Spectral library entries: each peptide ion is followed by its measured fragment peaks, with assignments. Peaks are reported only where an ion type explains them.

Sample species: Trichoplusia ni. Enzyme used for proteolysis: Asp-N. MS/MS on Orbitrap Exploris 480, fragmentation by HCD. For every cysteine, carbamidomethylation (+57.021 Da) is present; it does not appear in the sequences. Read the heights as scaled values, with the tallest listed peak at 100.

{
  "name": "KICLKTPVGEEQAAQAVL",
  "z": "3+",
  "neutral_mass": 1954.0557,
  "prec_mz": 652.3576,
  "mzs": [132.102, 231.171, 271.139, 402.220, 515.304, 563.826, 628.345, 692.373, 719.380, 719.884, 727.889, 744.445, 763.405, 818.925, 827.435, 827.939, 862.952, 863.458],
  "intensities": [41, 30, 15, 15, 13, 12, 22, 54, 18, 22, 100, 18, 56, 13, 39, 44, 28, 34],
  "ion": ["y1", "y2", "int QAA", "b3", "b4", "b10²⁺", "b11²⁺", "b12²⁺", "b13-NH3²⁺", "b13-NH3²⁺ iso1", "b13²⁺", "b6", "b14²⁺", "b15-NH3²⁺", "b15²⁺", "b15²⁺ iso1", "b16²⁺", "b16²⁺ iso1"]
}
Estimated confidence: almost certain

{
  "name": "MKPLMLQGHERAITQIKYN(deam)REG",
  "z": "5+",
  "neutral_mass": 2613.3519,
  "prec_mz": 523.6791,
  "mzs": [136.076, 260.143, 342.185, 361.183, 384.188, 476.209, 572.633, 591.640, 601.320, 634.327, 639.274, 672.021, 672.356, 715.702, 725.393, 767.369, 789.918, 880.461, 886.957, 942.479, 950.985, 1007.531, 1109.561],
  "intensities": [12, 19, 19, 25, 12, 39, 9, 47, 9, 48, 91, 51, 69, 100, 10, 52, 7, 15, 32, 10, 19, 12, 10],
  "ion": ["immonium Y", "b2", "int PLM", "y3", "y6²⁺", "y4", "y14³⁺", "y15³⁺", "b5", "y16³⁺", "y5", "y17³⁺", "y17³⁺ iso1", "y18³⁺", "y12²⁺", "y6", "y13²⁺", "y7", "y15²⁺", "y16-NH3²⁺", "y16²⁺", "y17²⁺", "y9"]
}
Estimated confidence: almost certain

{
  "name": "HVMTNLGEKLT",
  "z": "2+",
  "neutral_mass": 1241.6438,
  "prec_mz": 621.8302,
  "mzs": [120.066, 187.071, 209.140, 215.139, 233.149, 237.135, 240.135, 242.187, 258.146, 347.139, 350.164, 361.245, 368.175, 377.189, 428.250, 451.214, 460.220, 469.224, 490.287, 547.309, 553.296, 562.301, 565.258, 583.266, 613.321, 668.359, 679.325, 696.351, 725.379, 735.361, 753.373, 756.428, 854.421, 864.405, 865.390, 875.489, 882.414, 988.520, 993.481, 1006.524, 1010.509, 1105.596],
  "intensities": [4, 4, 100, 3, 8, 88, 26, 5, 5, 8, 21, 17, 13, 5, 13, 6, 4, 5, 4, 5, 14, 37, 4, 22, 4, 10, 4, 28, 4, 5, 25, 6, 12, 7, 9, 7, 91, 6, 3, 35, 18, 11],
  "ion": ["y1", "int GE", "a2", "y2-H2O", "y2", "b2", "int EK-H2O", "int KL", "int EK", "int MTN", "b3-H2O", "y3", "b3", "b7²⁺", "int LGEK", "b4-H2O", "int MTNL", "b4", "y4", "y5", "y10²⁺", "b10²⁺", "b5-H2O", "b5", "p-NH3²⁺", "a6", "b6-NH3", "b6", "a7", "b7-H2O", "b7", "y7-H2O", "a8", "b8-H2O", "b8-NH3", "y8", "b8", "y9-H2O", "b9-NH3", "y9", "b9", "y10"]
}
Estimated confidence: almost certain